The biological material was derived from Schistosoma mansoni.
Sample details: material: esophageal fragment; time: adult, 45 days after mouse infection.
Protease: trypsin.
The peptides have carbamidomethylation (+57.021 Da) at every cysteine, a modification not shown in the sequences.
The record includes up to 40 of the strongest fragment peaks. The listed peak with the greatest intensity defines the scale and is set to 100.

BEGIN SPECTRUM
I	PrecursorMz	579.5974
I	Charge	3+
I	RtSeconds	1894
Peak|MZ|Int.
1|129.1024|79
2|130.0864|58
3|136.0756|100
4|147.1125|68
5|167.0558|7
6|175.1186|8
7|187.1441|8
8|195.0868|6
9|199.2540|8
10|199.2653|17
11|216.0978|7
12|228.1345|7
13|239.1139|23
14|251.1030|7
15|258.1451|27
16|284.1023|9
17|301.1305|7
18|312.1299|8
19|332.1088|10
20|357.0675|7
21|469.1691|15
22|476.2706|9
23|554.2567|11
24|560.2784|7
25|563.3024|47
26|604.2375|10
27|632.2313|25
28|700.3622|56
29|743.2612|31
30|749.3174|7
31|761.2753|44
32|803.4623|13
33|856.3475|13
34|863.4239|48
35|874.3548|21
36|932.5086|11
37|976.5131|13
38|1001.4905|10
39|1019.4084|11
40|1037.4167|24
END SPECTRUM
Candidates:
1. HTDDYEIYHSSIEK (0.99)
Molecular formula: C76H109N19O28; Precursor error: +0.8 ppm; Share of listed intensity explained: 83%; From protein: Neuroblast differentiation-associated protein AHNAK (A0A913KUR9); Species: Schistosoma mansoni; Observed mass: 1735.770 Da; Stretches of unproven order: H1-T2, S11-E13
Fragment assignments: 129.1024 y1-H2O | 130.0864 y1-NH3 | 136.0756 immonium Y | 147.1125 y1 | 239.1139 b2 | 258.1451 y2-H2O | 301.1305 internal YH | 312.1299 internal HSS | 332.1088 internal TDD | 469.1691 b4 | 476.2706 y4 | 563.3024 y5 | 604.2375 a5 | 632.2313 b5 | 700.3622 y6 | 743.2612 b6-H2O | 761.2753 b6 | 856.3475 b7-H2O | 863.4239 y7 | 874.3548 b7 | 976.5131 y8 | 1019.4084 b8-H2O | 1037.4167 b8